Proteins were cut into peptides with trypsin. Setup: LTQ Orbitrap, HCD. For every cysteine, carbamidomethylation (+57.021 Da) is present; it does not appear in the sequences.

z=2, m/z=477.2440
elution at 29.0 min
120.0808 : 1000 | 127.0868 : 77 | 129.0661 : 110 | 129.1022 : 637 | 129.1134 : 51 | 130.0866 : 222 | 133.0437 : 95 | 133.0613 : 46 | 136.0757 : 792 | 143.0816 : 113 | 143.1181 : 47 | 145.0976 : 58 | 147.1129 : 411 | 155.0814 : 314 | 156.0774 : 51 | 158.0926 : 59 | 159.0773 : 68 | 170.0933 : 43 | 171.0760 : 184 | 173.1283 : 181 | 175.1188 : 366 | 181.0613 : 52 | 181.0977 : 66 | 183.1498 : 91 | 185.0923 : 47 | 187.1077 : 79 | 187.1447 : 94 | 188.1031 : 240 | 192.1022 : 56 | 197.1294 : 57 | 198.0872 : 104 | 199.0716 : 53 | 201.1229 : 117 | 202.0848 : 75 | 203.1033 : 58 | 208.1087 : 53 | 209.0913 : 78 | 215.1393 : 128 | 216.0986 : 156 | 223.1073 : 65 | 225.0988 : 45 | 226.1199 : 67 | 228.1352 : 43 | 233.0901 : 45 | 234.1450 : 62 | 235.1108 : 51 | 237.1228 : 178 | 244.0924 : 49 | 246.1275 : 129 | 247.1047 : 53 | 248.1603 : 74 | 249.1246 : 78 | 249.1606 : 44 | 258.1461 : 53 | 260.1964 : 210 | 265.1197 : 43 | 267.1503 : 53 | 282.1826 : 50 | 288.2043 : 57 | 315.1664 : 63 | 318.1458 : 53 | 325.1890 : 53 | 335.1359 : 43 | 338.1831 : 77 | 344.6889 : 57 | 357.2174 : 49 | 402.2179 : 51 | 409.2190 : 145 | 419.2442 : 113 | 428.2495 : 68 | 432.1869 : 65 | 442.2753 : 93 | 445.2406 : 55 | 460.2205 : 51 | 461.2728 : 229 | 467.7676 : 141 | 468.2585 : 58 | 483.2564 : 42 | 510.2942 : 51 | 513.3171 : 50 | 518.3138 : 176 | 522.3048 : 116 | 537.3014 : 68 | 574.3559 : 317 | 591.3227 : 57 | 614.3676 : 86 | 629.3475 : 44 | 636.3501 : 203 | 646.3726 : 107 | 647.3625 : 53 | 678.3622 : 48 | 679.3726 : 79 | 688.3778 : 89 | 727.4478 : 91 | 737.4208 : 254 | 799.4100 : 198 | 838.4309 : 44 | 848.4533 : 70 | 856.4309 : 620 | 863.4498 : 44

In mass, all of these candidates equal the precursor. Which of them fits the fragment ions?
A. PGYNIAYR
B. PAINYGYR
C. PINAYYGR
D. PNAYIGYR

A, i.e. PGYNIAYR.

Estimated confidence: 0.99
Peaks accounted for:
a2: 127.0868
R immonium: 129.1134
Y immonium: 136.0757
b2: 155.0814
y1-17: 158.0926
y1: 175.1188
b3: 318.1458
GYN internal: 335.1359
y2: 338.1831
y3: 409.2190
b4: 432.1869
y4: 522.3048
y5: 636.3501
y6: 799.4100
y7: 856.4309